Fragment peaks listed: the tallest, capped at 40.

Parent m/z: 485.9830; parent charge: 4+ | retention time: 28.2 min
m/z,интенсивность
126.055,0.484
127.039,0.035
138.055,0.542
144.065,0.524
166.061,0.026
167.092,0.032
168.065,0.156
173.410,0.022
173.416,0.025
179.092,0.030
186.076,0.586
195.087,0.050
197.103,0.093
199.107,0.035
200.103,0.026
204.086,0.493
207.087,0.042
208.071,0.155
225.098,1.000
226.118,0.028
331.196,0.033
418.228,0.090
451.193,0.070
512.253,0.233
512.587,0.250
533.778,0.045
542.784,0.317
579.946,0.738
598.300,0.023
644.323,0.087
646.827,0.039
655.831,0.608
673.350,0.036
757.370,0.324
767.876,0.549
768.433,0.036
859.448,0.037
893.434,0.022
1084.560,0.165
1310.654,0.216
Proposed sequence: not identified

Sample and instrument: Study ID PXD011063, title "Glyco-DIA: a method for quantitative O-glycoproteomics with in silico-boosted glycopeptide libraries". Sample organism: Homo sapiens. Recorded for this sample: material: cells; extract: tryptic digest, VVA lectin enrichment (Tn glycopeptides). The peptides result from digestion with trypsin. Tandem mass spectra were obtained on Orbitrap Fusion by means of HCD fragmentation.